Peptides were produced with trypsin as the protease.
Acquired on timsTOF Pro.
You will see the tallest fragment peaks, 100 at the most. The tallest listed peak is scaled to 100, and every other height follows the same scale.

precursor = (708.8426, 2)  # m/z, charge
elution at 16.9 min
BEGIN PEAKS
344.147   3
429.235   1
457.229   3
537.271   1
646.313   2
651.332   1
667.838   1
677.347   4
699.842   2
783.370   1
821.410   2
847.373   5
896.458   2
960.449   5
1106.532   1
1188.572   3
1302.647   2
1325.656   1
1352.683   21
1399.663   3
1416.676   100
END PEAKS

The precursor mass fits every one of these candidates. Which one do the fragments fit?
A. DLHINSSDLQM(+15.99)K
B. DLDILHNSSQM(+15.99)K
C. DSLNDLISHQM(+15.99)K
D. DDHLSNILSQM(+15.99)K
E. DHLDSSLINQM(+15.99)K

DLDILHNSSQM(+15.99)K, labeled B.

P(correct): 99%
Peak identities:
| m/z | ion |
|---|---|
| 847.373 | y7 |
| 960.449 | y8 |
| 537.271 | y9 2+ |
| 1188.572 | y10 |
| 651.332 | y11 2+ |
| 344.147 | b3 |
| 457.229 | b4 |
| 821.410 | b7 |
| 646.313 | y6-CH4SO |
| 783.370 | y7-CH4SO |
| 896.458 | y8-CH4SO |
| 1106.532 | b10-NH3 |
| 429.235 | a4 |
| 699.842 | precursor-H2O 2+ |
| 1416.676 | precursor |